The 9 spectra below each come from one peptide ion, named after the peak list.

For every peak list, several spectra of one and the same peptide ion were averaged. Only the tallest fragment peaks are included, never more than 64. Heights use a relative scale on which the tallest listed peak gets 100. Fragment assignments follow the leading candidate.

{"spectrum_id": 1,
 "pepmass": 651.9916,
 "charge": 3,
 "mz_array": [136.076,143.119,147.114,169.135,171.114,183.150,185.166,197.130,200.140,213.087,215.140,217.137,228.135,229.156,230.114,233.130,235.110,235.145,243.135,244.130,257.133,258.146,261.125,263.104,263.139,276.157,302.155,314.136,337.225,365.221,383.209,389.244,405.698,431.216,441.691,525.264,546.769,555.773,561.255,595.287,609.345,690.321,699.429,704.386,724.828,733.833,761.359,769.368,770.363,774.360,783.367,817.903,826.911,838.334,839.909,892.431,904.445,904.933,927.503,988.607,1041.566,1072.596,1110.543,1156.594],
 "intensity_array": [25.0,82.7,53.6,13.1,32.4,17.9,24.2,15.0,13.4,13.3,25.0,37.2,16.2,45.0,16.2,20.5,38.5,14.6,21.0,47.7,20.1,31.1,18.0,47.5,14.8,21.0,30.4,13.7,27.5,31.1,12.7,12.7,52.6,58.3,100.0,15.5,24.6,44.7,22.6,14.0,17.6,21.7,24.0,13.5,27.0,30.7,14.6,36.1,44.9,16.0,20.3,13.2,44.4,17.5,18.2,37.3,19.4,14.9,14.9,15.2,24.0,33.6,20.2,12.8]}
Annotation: y1 (147.114), y2 (276.157), y3 (389.244), y10 (1110.543), y10++ (555.773), y14++ (770.363), y15++ (826.911), y16++ (892.431), y16+++ (595.287), b2 (171.114), b3 (302.155), y2-H2O (258.146), y10-H2O++ (546.769), y14-H2O++ (761.359), y15-H2O++ (817.903), a2 (143.119), int. TDP (314.136)
Interpretation: GLMLNVTDPASIESVLEK + a potassium ion in place of a proton (+37.956 Da) (site open) - 0.90
From protein: 3-oxoacyl-[acyl-carrier-protein] reductase FabG (fabG, P0AEK2)
Species: Escherichia coli

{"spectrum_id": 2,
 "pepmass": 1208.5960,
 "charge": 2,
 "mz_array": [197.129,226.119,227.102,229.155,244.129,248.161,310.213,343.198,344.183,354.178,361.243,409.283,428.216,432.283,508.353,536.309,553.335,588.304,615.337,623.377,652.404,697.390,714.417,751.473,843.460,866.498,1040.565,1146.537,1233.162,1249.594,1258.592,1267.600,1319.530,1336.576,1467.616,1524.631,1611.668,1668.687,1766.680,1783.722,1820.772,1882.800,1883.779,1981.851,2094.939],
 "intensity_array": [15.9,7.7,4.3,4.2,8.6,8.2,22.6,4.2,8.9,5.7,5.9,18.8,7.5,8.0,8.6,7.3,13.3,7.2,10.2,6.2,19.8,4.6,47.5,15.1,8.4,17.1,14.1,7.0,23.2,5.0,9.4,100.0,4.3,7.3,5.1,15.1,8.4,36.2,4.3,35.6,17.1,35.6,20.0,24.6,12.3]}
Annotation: y2 (248.161), y3 (361.243), y4 (432.283), y7 (714.417), y8 (843.460), b2 (244.129), b5 (553.335), b6 (652.404), b7 (751.473), b8 (866.498), y7-NH3 (697.390), b2-H2O (226.119), b2-NH3 (227.102), b5-NH3 (536.309), int. PVI (310.213), int. PANA (354.178), int. PVIV (409.283), int. PVIVV (508.353), int. PVIVVD (623.377)
Interpretation: DKPVIVVDGSGM(+15.99)QCQEPANALTK - 0.90
Elemental formula: C101H170N28O36S2
From protein: Uncharacterized protein YibN (yibN, P0AG27)
Species: Escherichia coli

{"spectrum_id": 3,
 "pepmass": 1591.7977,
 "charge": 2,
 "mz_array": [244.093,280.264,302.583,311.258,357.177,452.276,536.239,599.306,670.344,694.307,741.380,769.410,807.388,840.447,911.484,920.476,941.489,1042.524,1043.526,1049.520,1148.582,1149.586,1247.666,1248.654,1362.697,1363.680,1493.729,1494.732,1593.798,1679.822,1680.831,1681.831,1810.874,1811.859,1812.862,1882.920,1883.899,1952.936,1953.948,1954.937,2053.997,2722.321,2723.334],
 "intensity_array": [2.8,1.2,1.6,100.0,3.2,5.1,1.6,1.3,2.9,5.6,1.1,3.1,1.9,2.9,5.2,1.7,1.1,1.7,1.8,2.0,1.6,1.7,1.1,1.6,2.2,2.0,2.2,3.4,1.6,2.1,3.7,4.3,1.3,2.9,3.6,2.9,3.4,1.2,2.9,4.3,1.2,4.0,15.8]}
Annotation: y4 (536.239), y6 (694.307), y7 (807.388), y8 (920.476), y9 (1049.520), y10 (1148.582), y11 (1247.666), y12 (1362.697), y19++ (1042.524), b7-NH3 (769.410), y10 iso1 (1149.586), y11 iso1 (1248.654), y12 iso1 (1363.680)
Interpretation: SITKDQIIEAVAAM(+15.99)SVM(+15.99)DVVELISAMEEK - 0.90
Elemental formula: C135H232N32O49S3
From protein: Large ribosomal subunit protein bL12 (rplL, P0A7K2)
Species: Escherichia coli

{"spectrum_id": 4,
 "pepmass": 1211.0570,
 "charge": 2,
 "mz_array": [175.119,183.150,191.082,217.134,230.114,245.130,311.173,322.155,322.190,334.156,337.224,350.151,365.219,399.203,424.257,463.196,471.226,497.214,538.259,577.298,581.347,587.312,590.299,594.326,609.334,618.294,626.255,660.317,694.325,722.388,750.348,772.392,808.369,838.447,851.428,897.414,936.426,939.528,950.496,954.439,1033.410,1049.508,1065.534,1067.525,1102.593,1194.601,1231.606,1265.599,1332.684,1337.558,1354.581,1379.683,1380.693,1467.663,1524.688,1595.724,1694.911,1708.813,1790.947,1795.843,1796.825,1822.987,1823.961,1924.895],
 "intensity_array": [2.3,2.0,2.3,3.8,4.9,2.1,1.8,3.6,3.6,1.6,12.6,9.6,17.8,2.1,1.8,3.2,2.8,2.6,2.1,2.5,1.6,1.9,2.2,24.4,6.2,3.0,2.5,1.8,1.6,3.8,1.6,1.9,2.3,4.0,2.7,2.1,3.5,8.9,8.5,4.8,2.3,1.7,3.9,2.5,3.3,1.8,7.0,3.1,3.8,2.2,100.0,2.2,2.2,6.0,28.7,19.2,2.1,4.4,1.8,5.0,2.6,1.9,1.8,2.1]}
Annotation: y1 (175.119), y2 (322.190), y4 (538.259), y6 (722.388), y7 (851.428), y8 (950.496), y9 (1065.534), y11 (1354.581), y12 (1467.663), y13 (1524.688), y14 (1595.724), y15 (1708.813), y16 (1795.843), y17 (1924.895), b2 (350.151), b3 (497.214), b4 (626.255), b7 (897.414), b8 (954.439), b9 (1067.525), y11-NH3 (1337.558), b6-H2O (808.369), b8-H2O (936.426), b9-H2O (1049.508), a2 (322.155), int. WF (334.156), int. WFE (463.196), y16 iso1 (1796.825)
Interpretation: YWFESLAGIP(+31.99)C(+57.02)DVEIASEFR - 0.99
Elemental formula: C110H157N25O35S
From protein: Glutamine--fructose-6-phosphate aminotransferase [isomerizing] (glmS, P17169)
Species: Escherichia coli

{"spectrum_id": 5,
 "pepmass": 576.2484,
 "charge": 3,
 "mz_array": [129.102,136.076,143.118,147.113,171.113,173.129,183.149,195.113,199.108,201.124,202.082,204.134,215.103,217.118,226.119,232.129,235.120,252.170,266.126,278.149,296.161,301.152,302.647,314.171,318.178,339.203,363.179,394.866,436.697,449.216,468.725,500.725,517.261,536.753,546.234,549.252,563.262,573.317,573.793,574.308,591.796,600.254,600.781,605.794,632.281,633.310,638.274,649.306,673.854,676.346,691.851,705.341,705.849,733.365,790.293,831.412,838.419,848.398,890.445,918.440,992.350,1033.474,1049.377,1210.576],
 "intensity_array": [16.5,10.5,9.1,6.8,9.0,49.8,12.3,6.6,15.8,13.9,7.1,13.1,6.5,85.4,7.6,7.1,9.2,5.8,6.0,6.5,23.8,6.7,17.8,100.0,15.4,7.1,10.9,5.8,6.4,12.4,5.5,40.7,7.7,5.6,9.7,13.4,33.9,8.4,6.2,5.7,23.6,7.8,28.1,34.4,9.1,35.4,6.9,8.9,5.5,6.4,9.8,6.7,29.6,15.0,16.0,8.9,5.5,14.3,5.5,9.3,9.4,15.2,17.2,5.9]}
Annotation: y1 (147.113), y2 (204.134), y3 (318.178), y4 (449.216), y5 (563.262), y6 (676.346), y7 (733.365), y8 (848.398), b6 (632.281), y1-H2O (129.102), y3-NH3 (301.152), y5-NH3 (546.234)
Interpretation: SCREGVCGSDGLNMNGK - 0.90
Elemental formula: C65H111N23O26S3
From protein: Succinate dehydrogenase iron-sulfur subunit (sdhB, P07014)
Species: Escherichia coli

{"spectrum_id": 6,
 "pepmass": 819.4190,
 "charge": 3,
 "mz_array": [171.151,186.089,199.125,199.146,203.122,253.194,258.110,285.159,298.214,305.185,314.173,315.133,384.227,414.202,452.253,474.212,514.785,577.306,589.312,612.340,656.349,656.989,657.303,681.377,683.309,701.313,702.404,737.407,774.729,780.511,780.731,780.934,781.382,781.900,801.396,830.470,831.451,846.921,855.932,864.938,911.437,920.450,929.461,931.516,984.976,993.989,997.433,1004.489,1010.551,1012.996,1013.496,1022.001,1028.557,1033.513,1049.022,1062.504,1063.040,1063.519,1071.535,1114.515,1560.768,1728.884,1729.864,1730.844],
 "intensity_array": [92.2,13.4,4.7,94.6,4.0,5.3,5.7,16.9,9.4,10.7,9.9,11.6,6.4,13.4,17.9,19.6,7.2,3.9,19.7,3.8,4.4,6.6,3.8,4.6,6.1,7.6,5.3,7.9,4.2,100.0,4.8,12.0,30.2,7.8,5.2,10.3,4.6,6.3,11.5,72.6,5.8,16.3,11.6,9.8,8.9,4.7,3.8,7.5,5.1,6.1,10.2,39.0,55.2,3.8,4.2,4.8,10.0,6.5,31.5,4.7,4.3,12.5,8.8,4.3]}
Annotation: y3 (305.185), y4 (452.253), y5 (589.312), y6 (702.404), y9 (931.516), y10 (1028.557), y10++ (514.785), b2 (199.146), b3 (298.214), b6 (612.340), y10-H2O (1010.551), y16-H2O (1729.864), y16-NH3 (1730.844), a2 (171.151), int. GQ (186.089), int. QE (258.110), int. VGQ (285.159), int. GQE (315.133), int. VVGQ (384.227), int. VGQE (414.202), int. PTGAIH (577.306)
Interpretation: VVVGQEPAC(+57.02)VKTC(+57.02)PTGAIHFGTK - 0.90
Elemental formula: C107H174N30O32S2
From protein: Formate dehydrogenase-O iron-sulfur subunit (fdoH, P0AAJ5)
Species: Escherichia coli

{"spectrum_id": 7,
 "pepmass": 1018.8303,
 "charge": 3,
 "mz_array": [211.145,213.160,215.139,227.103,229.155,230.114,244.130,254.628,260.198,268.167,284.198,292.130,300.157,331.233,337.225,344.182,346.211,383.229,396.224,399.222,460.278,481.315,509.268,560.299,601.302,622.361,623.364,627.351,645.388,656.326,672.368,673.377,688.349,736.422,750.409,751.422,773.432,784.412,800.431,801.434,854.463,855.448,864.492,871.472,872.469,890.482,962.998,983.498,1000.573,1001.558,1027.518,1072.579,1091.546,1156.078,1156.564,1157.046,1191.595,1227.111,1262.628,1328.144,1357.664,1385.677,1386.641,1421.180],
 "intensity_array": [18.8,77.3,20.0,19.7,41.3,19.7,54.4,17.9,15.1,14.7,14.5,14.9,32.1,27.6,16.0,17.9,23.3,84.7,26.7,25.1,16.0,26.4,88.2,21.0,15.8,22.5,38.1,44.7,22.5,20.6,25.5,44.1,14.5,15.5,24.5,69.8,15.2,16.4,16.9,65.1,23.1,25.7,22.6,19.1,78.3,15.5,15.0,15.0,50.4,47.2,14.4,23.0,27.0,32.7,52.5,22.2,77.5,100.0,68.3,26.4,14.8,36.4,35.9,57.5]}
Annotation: y2 (260.198), y3 (331.233), y4 (460.278), y6 (736.422), y15++ (962.998), y16++ (1027.518), y18++ (1156.564), b2 (213.160), b3 (284.198), b4 (399.222), b6 (601.302)
Interpretation: VLADMAAAEQ(+0.98)ELEQAFERWEYLEALK - 0.85
Elemental formula: C137H208N32O45S
From protein: ATP-binding protein Uup (uup, P43672)
Species: Escherichia coli

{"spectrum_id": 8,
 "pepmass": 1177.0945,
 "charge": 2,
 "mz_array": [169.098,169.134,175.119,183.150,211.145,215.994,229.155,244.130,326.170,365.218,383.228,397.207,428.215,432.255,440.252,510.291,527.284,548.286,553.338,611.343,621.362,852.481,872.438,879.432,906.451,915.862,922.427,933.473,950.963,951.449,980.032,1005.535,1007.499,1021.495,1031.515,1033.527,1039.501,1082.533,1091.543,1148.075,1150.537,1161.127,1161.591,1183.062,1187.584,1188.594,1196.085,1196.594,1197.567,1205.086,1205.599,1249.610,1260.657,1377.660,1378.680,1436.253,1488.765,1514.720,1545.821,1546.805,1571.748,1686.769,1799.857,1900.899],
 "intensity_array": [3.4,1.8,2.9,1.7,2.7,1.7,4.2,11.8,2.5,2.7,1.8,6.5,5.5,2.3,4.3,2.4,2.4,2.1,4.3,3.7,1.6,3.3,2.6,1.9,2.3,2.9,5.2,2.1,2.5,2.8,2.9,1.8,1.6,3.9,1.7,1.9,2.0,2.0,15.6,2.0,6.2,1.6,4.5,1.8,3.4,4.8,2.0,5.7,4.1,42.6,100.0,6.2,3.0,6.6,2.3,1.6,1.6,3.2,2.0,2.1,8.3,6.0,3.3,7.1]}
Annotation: y1 (175.119), y4 (432.255), y14 (1514.720), b3 (326.170), b4 (397.207), b5 (510.291), b6 (611.343), b10 (1033.527), b11 (1161.591), b12 (1260.657), b14 (1488.765), a10 (1005.535)
Interpretation: DLPAITLDGHQVEVC(+31.99)ANIGTVR - 0.90
Elemental formula: C99H165N29O35S
From protein: Phosphoenolpyruvate-protein phosphotransferase (ptsI, P08839)
Species: Escherichia coli

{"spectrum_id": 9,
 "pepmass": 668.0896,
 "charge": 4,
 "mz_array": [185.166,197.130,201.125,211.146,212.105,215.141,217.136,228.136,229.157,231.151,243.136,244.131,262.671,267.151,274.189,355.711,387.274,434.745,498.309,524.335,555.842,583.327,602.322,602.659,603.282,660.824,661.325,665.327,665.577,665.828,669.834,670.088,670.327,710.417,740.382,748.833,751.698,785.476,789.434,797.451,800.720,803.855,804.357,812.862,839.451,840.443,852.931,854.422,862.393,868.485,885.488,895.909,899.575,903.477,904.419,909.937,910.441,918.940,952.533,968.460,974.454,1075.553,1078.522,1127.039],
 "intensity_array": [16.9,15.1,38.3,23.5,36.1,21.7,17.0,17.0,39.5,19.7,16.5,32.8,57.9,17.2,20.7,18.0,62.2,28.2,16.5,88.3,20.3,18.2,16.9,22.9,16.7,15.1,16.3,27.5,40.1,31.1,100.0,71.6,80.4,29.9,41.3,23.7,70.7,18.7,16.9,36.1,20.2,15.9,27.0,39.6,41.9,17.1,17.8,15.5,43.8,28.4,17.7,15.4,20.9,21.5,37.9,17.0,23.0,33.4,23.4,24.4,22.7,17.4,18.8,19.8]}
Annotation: y2 (274.189), y3 (387.274), y4 (524.335), y4++ (262.671), y5 (710.417), y5++ (355.711), y6 (797.451), y7 (868.485), y7++ (434.745), b6 (740.382), b7 (839.451), b8 (952.533), b7 iso1 (840.443)
Interpretation: KFFPGYVLVQM(+15.99)VM(+15.99)NDASWHLVR - 0.90
Elemental formula: C124H185N31O31S2
From protein: Transcription termination/antitermination protein NusG (nusG, P0AFG0)
Species: Escherichia coli

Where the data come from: Source organism: Escherichia coli. How were the ions fragmented? By HCD.